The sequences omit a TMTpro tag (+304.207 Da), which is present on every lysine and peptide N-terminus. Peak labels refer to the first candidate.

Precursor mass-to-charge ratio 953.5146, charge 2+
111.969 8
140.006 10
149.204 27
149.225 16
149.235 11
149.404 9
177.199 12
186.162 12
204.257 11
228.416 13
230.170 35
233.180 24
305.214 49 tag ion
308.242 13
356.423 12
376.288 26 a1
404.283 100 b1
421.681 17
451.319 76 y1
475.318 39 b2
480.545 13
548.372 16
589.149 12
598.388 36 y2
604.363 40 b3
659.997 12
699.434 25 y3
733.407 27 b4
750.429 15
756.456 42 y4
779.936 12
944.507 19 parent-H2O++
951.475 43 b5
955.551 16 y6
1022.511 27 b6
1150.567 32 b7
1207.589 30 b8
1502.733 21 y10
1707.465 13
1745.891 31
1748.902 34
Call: VAEEW[+31.9898]AQGTFK
Posterior probability: 90%
Monoisotopic mass: 1905.0129 Da; Mass error: +0.9 ppm; Backbone bonds with an ion: 10 of 10; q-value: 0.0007; Protein: Argininosuccinate lyase (Asl, Q91YI0); Measured neutral mass: 1905.015 Da; Residues whose order the peaks leave open: none

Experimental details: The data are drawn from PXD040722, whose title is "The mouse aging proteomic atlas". The sample analysed here came from Mus musculus. Sample details: strain: C57BL/6J; genotype: wild type; mixed in run: ages 6, 15, 24 and 30 months. Cleavage enzyme: trypsin. The measurements were made on Orbitrap Fusion Lumos.